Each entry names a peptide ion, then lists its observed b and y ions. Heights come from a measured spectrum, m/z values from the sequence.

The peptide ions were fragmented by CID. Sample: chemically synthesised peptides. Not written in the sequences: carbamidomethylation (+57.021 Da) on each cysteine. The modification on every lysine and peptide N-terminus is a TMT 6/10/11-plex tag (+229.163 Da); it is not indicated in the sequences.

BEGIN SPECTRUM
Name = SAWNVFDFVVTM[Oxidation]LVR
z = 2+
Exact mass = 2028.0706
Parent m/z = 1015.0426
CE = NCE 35
(317.202 7%) <b1>; (388.239 20%) <b2>;
(534.307 2%) <y4>; (574.319 20%) <b3>;
(635.354 7%) <y5>; (671.365 7%) <y11 2+>;
(688.362 39%) <b4>; (728.387 5%) <y12 2+>;
(734.423 9%) <y6>; (787.430 41%) <b5>;
(833.491 7%) <y7>; (856.945 20%) <y14 2+>;
(934.498 25%) <b6>; (980.560 61%) <y8>;
(1049.525 100%) <b7>; (1095.587 16%) <y9>;
(1196.594 14%) <b8>; (1242.655 34%) <y10>;
(1295.662 18%) <b9>; (1341.724 16%) <y11>;
(1394.731 27%) <b10>; (1455.766 14%) <y12>;
(1495.778 5%) <b11>; (1641.846 14%) <y13>;
(1642.814 7%) <b12>; (1712.883 2%) <y14>;
(1755.898 5%) <b13>; (1854.966 9%) <b14>
END SPECTRUM

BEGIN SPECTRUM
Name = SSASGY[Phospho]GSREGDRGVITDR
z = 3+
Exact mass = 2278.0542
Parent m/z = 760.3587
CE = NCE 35
(317.202 1%) <b1>; (404.234 1%) <b2>;
(408.738 14%) <y7 2+>; (475.271 2%) <b3>;
(494.762 5%) <y9 2+>; (504.278 1%) <y4>;
(559.283 2%) <y10 2+>; (562.303 1%) <b4>;
(603.346 2%) <y5>; (619.325 1%) <b5>;
(637.334 3%) <y11 2+>; (646.279 4%) <b10 2+>;
(660.367 7%) <y6>; (680.850 1%) <y12 2+>;
(709.361 4%) <y13 2+>; (732.304 33%) <b12 2+>;
(810.354 3%) <b13 2+>; (816.469 4%) <y7>;
(888.399 2%) <b15 2+>; (902.902 1%) <y16 2+>;
(938.421 2%) <y17 2+>; (944.941 2%) <b16 2+>;
(981.937 3%) <y18 2+>; (988.517 2%) <y9>;
(995.465 16%) <b17 2+>; (1006.408 2%) <b8>;
(1052.979 100%) <b18 2+>; (1291.552 2%) <b10>;
(1463.600 6%) <b12>
END SPECTRUM

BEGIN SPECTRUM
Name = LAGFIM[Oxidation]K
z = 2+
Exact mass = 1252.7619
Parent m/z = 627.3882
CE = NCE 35
(343.254 57%) <b1>; (376.276 34%) <y1>;
(392.235 1%) <y4 2+>; (414.291 60%) <b2>;
(420.746 1%) <y5 2+>; (456.265 3%) <y6 2+>;
(471.313 42%) <b3>; (523.311 25%) <y2>;
(618.381 100%) <b4>; (636.395 13%) <y3>;
(731.465 38%) <b5>; (783.464 20%) <y4>;
(840.485 41%) <y5>; (878.501 16%) <b6>;
(911.522 53%) <y6>
END SPECTRUM

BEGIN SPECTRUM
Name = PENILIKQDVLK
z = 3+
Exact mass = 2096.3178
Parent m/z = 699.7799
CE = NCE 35
(376.276 20%) <y1>; (456.266 14%) <b2>;
(489.360 18%) <y2>; (570.308 11%) <b3>;
(588.428 69%) <y3>; (594.889 18%) <y6 2+>;
(633.913 36%) <b7 2+>; (651.431 11%) <y7 2+>;
(683.393 16%) <b4>; (703.455 7%) <y4>;
(707.974 8%) <y8 2+>; (755.456 100%) <b9 2+>;
(764.516 5%) <y9 2+>; (796.477 15%) <b5>;
(804.990 17%) <b10 2+>; (821.537 19%) <y10 2+>;
(831.514 12%) <y5>; (861.532 13%) <b11 2+>;
(886.058 5%) <y11 2+>; (909.561 12%) <b6>;
(1188.772 5%) <y6>; (1266.819 1%) <b7>;
(1301.856 2%) <y7>; (1414.940 2%) <y8>
END SPECTRUM

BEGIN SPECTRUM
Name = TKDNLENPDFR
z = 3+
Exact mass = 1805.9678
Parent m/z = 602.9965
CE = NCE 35
(322.187 34%) <y2>; (402.255 14%) <b3 2+>;
(459.276 1%) <b4 2+>; (515.818 2%) <b5 2+>;
(580.340 7%) <b6 2+>; (637.361 10%) <b7 2+>;
(648.310 2%) <y5>; (685.888 1%) <b8 2+>;
(743.401 100%) <b9 2+>; (803.503 2%) <b3>;
(816.935 1%) <b10 2+>; (1004.480 4%) <y8>
END SPECTRUM

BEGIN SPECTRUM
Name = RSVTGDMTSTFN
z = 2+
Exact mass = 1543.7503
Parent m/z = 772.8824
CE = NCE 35
(280.129 5%) <y2>; (381.177 2%) <y3>;
(386.271 5%) <b1>; (423.238 86%) <b6 2+>;
(468.209 2%) <y4>; (473.303 3%) <b2>;
(488.758 7%) <b7 2+>; (539.282 16%) <b8 2+>;
(569.257 5%) <y5>; (572.372 6%) <b3>;
(582.798 14%) <b9 2+>; (633.321 60%) <b10 2+>;
(673.419 5%) <b4>; (700.297 18%) <y6>;
(706.856 88%) <b11 2+>; (730.441 5%) <b5>;
(815.324 1%) <y7>; (845.468 100%) <b6>;
(973.393 3%) <y9>; (976.508 11%) <b7>;
(1077.556 9%) <b8>; (1159.494 1%) <y11>;
(1164.588 8%) <b9>; (1265.636 10%) <b10>;
(1412.704 3%) <b11>
END SPECTRUM

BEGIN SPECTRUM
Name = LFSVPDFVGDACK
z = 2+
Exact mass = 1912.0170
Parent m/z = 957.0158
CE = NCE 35
(343.254 8%) <b1>; (376.276 5%) <y1>;
(490.323 11%) <b2>; (536.306 4%) <y2>;
(577.355 33%) <b3>; (607.344 41%) <y3>;
(619.308 2%) <y9 2+>; (676.423 49%) <b4>;
(722.370 3%) <y4>; (779.392 17%) <y5>;
(878.460 8%) <y6>; (888.503 33%) <b6>;
(1025.529 34%) <y7>; (1035.571 5%) <b7>;
(1134.640 8%) <b8>; (1140.556 3%) <y8>;
(1191.661 2%) <b9>; (1237.608 100%) <y9>;
(1306.688 26%) <b10>; (1336.677 7%) <y10>;
(1377.725 2%) <b11>; (1423.709 10%) <y11>;
(1537.756 2%) <b12>; (1570.777 10%) <y12>
END SPECTRUM

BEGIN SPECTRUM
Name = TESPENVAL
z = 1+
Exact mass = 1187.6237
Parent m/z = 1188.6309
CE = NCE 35
(460.260 15%) <b2>; (547.292 21%) <b3>;
(642.346 4%) <y6>; (644.345 1%) <b4>;
(729.378 2%) <y7>; (773.388 23%) <b5>;
(887.431 52%) <b6>; (986.499 100%) <b7>;
(1057.536 75%) <b8>
END SPECTRUM

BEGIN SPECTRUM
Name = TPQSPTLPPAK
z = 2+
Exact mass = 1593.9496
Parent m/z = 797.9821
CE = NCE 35
(331.218 16%) <b1>; (376.276 6%) <y1>;
(447.313 2%) <y2>; (544.366 7%) <y3>;
(556.329 6%) <b3>; (632.877 8%) <y10 2+>;
(641.418 100%) <y4>; (643.361 16%) <b4>;
(754.502 6%) <y5>; (841.462 8%) <b6>;
(855.550 1%) <y6>; (952.603 21%) <y7>;
(954.546 44%) <b7>; (1039.635 6%) <y8>;
(1051.599 1%) <b8>; (1219.688 3%) <b10>;
(1264.746 29%) <y10>
END SPECTRUM

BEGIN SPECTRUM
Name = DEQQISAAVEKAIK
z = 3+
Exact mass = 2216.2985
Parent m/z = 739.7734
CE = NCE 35
(245.184 1%) <y2 2+>; (280.702 2%) <y3 2+>;
(345.197 27%) <b1>; (376.276 89%) <y1>;
(459.331 58%) <y4 2+>; (474.240 25%) <b2>;
(489.360 8%) <y2>; (523.852 27%) <y5 2+>;
(560.397 18%) <y3>; (573.387 24%) <y6 2+>;
(602.298 35%) <b3>; (608.905 35%) <y7 2+>;
(644.424 26%) <y8 2+>; (687.940 75%) <y9 2+>;
(730.357 60%) <b4>; (744.482 12%) <y10 2+>;
(808.511 23%) <y11 2+>; (829.462 21%) <b11 2+>;
(843.441 46%) <b5>; (864.980 24%) <b12 2+>;
(872.540 37%) <y12 2+>; (917.655 48%) <y4>;
(921.522 100%) <b13 2+>; (930.473 40%) <b6>;
(937.062 32%) <y13 2+>; (1001.510 26%) <b7>;
(1046.697 42%) <y5>; (1072.547 31%) <b8>;
(1145.766 18%) <y6>; (1171.616 14%) <b9>;
(1216.803 12%) <y7>; (1287.840 6%) <y8>;
(1300.658 22%) <b10>; (1374.872 9%) <y9>;
(1487.956 3%) <y10>
END SPECTRUM

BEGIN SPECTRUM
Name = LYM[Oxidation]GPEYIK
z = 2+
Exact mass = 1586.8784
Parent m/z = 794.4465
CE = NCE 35
(343.254 56%) <b1>; (376.276 72%) <y1>;
(439.763 2%) <y5 2+>; (468.274 4%) <y6 2+>;
(489.360 35%) <y2>; (506.318 70%) <b2>;
(541.791 2%) <y7 2+>; (623.323 8%) <y8 2+>;
(652.423 78%) <y3>; (653.353 65%) <b3>;
(710.374 30%) <b4>; (781.466 5%) <y4>;
(807.427 2%) <b5>; (878.518 59%) <y5>;
(935.540 100%) <y6>; (936.470 69%) <b6>;
(1082.575 28%) <y7>; (1099.533 29%) <b7>;
(1212.617 44%) <b8>; (1245.639 47%) <y8>
END SPECTRUM